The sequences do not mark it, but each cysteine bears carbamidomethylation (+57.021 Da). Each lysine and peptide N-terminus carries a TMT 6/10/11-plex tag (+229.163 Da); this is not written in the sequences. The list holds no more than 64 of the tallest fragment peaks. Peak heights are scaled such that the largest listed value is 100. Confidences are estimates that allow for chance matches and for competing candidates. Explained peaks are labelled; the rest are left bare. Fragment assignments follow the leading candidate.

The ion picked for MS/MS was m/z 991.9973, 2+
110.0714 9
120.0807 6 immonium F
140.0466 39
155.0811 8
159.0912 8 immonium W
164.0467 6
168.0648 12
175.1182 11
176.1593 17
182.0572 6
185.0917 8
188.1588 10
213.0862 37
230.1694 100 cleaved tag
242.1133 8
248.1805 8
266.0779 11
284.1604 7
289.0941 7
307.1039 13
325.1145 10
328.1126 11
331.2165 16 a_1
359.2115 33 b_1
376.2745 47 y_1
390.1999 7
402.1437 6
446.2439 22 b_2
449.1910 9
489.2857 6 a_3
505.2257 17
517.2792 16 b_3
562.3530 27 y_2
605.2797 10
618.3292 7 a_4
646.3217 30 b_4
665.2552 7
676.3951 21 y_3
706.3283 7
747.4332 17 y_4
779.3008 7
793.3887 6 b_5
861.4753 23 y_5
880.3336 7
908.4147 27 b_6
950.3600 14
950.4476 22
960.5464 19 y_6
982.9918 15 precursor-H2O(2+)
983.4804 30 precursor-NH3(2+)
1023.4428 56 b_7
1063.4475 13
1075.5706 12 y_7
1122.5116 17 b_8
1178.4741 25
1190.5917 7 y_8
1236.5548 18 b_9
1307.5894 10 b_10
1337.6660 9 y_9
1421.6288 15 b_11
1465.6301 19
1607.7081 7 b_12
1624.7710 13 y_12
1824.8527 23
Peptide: ESAEFDDVNANWK
ID confidence: secure, 99%
Mods: only the fixed ones
Calculated monoisotopic mass: 1981.9787 Da
Mass error: +0.7 ppm
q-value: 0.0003
Source protein: Dynein axonemal heavy chain 2 (NEMVEDRAFT_v1g173194, A7SQG6)
Organism: Nematostella vectensis
Residues whose order the peaks leave open: none

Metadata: The sample comes from Nematostella vectensis. Recorded for this sample: material: decellularized mesoglea (extracellular matrix). The proteins had been digested by trypsin. The instrument was Q Exactive.